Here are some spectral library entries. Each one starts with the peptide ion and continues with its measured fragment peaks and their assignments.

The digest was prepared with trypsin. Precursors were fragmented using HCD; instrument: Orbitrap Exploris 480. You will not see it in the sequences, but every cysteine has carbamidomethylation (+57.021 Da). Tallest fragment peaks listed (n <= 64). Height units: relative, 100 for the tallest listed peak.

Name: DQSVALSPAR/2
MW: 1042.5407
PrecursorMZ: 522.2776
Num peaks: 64
115.050 2
129.066 2
133.061 44
133.067 1
141.102 2 int(PA-28)
159.112 6 int(SV-28)
169.097 2 int(PA)
171.113 1 int(VA)
175.119 10 y1
181.061 2
184.072 3
187.108 4 int(SV)
198.087 2
199.071 3
202.082 2
209.055 5
210.040 2
216.098 6 a2
226.082 7 b2-18
227.066 16 b2-17
227.079 1
240.134 1 int(SVA-18)
244.076 1
244.093 48 b2
258.145 2 int(SVA)
278.077 1
280.129 1
286.103 1
295.104 3
296.087 9
297.155 1
298.141 1
303.129 1 a3
313.114 43 b3-18
314.098 5 b3-17
325.150 1
326.182 13 y3-17
331.124 14 b3
343.208 12 y3
367.160 2
369.177 1
384.188 3
395.155 3
402.197 1 a4
412.182 9 b4-18
413.213 4 y4-17
430.197 1 b4
430.240 31 y4
466.195 1
483.218 2 b5-18
501.230 1 b5
525.314 2 y5-18
543.324 35 y5
584.348 1
596.352 2 y6-18
597.337 1 y6-17
614.361 100 y6
713.430 31 y7
770.452 1
782.448 3 y8-18
800.461 83 y8
801.369 1
911.493 2 y9-17
938.508 1
Confidence in the match: 99%

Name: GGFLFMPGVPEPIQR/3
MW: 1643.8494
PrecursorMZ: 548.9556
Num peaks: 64
110.148 2
120.081 57 imm(F)
129.102 3
148.077 2
155.081 22 int(PG)
172.107 3
175.119 7 y1
183.149 5
199.107 31 int(PE-28)
203.117 6
206.273 2
226.155 11
227.102 25 int(PE)
229.154 2
233.164 4 int(FL-28)
249.988 2
251.121 7
254.149 11 int(PGV)
257.160 12 y4^2
261.160 7 int(FL)
262.118 23 b3
269.228 2
286.123 5 int(MPG)
286.150 5 y2-17
300.136 2
303.178 4 y2
316.166 2
338.018 3
339.202 2 int(PIQ)
347.207 5 a4
357.195 4 b4-18
363.208 3
370.208 19 y6^2
375.203 4 b4
381.190 3
385.189 4 int(MPGV)
409.187 4
413.216 3
416.191 4
416.259 3 y3
429.248 4
434.115 2
477.248 3
494.275 5 a5
496.288 7 y4-17
496.778 4 y9^2
513.277 2
513.313 89 y4
515.261 3
522.272 4 b5
529.275 3
624.347 4 y5-18
625.319 3 a6
628.342 3
642.358 9 y5
653.311 4 b6
721.397 2 y6-18
739.321 3
739.408 100 y6
807.385 7 b8
895.499 4 y8
992.551 11 y9
1260.295 3
1656.478 2
Confidence in the match: 99%

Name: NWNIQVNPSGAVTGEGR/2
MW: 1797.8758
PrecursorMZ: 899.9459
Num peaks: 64
110.071 4
116.058 4
120.081 3
129.102 3
130.065 7
133.043 3
136.076 3
142.061 2
159.091 7 imm(W)
175.119 3 y1
200.139 7 int(NI-28)
226.118 3
228.134 10 int(NI)
232.140 11 y2
242.150 3 int(IQ)
256.108 3
269.088 2
273.135 27 a2
283.119 3 b2-18
284.103 10 b2-17
301.129 73 b2
342.177 3 int(QVN)
356.193 8 int(NIQ)
398.145 7 b3-17
414.212 3 int(WNI)
415.172 48 b3
418.204 7 y4
455.261 4 int(NIQV)
483.234 4
500.261 6 a4
511.229 5 b4-17
519.252 13 y5
528.256 22 b4
618.321 6 y6
627.319 2 y13-18^2
639.288 8 b5-17
656.314 7 b5
689.356 3 y7
721.329 3
738.358 10 b6-17
746.379 8 y8
755.384 9 b6
833.410 7 y9
835.372 2
847.916 2
852.400 5 b7-17
869.427 2 b7
912.450 3 y10-18
913.440 3 y10-17
930.463 100 y10
1026.496 4 y11-18
1027.482 5 y11-17
1044.506 96 y11
1055.480 3
1143.574 57 y12
1153.559 4
1253.623 4 y13-18
1254.609 13 y13-17
1271.633 64 y13
1281.620 4
1282.607 3
1384.718 26 y14
1481.733 3 y15-17
1498.760 20 y15
Confidence in the match: 99%

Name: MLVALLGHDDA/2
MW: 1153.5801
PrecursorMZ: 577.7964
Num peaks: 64
110.071 11 imm(H)
120.081 44
129.066 3
129.103 4
143.118 6 int(VA-28)
147.077 7
155.119 3
171.113 7 int(VA)
172.116 26
175.071 3
175.119 4
183.113 3
185.129 3 int(AL)
187.145 3
195.078 3
195.088 13 int(GH)
197.129 3
199.181 4
200.139 11
213.160 3 int(LV)
217.137 100 a2
228.134 4
232.141 16
240.134 4
245.132 60 b2
245.147 4
248.161 3
249.124 3
253.094 5 int(HD)
276.135 3
284.198 7 int(LVA)
308.172 4 int(LGH)
310.115 6 int(GHD)
341.219 6
344.200 16 b3
347.167 6
397.281 3 int(LVAL)
415.237 7 b4
423.199 6 int(LGHD)
425.142 7 int(GHDD)
457.168 21 y4
464.296 4
475.226 9
479.153 5
492.291 3
496.180 3 y5-18
514.189 29 y5
536.280 3
538.224 6
563.366 4
590.256 9
607.320 6
627.275 25 y6
706.390 4
719.298 5
722.348 9 y7-18
740.357 18 y7
793.387 5 y8-18
811.393 28 y8
821.416 3
866.362 10
910.465 20 y9
926.451 5
1023.549 3 y10
Confidence in the match: 99%